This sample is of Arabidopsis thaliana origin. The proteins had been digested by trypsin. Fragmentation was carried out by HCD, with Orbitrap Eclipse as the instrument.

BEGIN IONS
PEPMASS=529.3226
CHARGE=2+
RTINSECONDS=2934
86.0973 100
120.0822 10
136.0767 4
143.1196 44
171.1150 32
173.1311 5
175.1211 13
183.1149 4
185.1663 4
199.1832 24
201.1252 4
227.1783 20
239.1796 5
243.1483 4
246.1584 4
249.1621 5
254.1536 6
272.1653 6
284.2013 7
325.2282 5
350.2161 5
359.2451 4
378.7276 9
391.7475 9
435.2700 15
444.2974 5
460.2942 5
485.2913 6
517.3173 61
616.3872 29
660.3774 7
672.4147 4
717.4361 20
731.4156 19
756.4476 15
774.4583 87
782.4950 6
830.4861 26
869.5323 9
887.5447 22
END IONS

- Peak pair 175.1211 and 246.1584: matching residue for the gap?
  Spacing 71.0373 -> alanine (A), residue mass 71.0371.

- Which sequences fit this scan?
  #1 GLLGTVGTIAR | very high, 99%

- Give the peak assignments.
  86.0973: imm. L/I
143.1196: a2
171.1150: b2
173.1311: internal-TV-CO
175.1211: y1
183.1149: internal-TV-H2O
201.1252: internal-TV
246.1584: y2
254.1536: internal-LGT-H2O
272.1653: internal-LGT
284.2013: b3
350.2161: y7-H2O++
359.2451: y3
378.7276: y8-H2O++
435.2700: y9-H2O++
460.2942: y4
517.3173: y5
616.3872: y6
717.4361: y7
756.4476: y8-H2O
774.4583: y8
869.5323: y9-H2O
887.5447: y9
Likely interfering peptide: ILVATDLVGR, 2+, precursor 528.82. Ions: b2 227.1783, y4 444.2974, y6 660.3774, y7 731.4156, y8 830.4861